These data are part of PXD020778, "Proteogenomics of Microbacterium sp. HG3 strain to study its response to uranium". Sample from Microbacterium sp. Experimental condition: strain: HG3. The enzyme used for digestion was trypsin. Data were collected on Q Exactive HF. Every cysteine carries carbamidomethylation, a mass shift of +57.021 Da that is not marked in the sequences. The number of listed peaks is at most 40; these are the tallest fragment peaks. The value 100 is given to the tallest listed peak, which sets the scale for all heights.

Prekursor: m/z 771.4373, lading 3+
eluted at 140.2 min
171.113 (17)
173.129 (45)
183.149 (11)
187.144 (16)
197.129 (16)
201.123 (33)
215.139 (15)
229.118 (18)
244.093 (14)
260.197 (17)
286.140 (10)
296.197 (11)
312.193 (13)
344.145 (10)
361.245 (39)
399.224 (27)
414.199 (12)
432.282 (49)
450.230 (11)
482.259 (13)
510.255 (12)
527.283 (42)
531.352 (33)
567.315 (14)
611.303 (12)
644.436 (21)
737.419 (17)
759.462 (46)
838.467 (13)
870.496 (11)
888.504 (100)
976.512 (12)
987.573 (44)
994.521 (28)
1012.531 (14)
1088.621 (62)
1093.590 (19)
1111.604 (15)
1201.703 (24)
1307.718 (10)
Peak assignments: 888.504 is y8, 1088.621 is y10, 432.282 is y4, 759.462 is y7, 173.129 is int. TV-CO, 987.573 is y9, 527.283 is b5, 361.245 is y3, 201.123 is int. TV, 531.352 is y5, 994.521 is b10-H2O, 399.224 is b4, 1201.703 is y11, 644.436 is y6, 1093.590 is b11-H2O, 229.118 is int. LD, 260.197 is y2, 737.419 is b7, 171.113 is b2, 187.144 is int. LT-CO, 197.129 is int. LT-H2O, 215.139 is int. LT, 1111.604 is b11, 244.093 is int. DQ, 1012.531 is b10, 312.193 is int. PLT, 838.467 is b8, 414.199 is int. GLDQ, 510.255 is b5-NH3, 870.496 is y8-H2O, 344.145 is int. VED, 1307.718 is b13-H2O, 286.140 is int. GLD
Suggested sequence: LGLDQPLTSSVLTVEDIVATIK
Estimated probability: 0.99
Chemical formula: C103H178N24O35
Calculated mass: 2311.2886 Da
Precursor mass error: +0.6 ppm
Backbone bonds with an ion: 16 of 21
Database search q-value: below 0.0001
Neutral mass: 2311.290 Da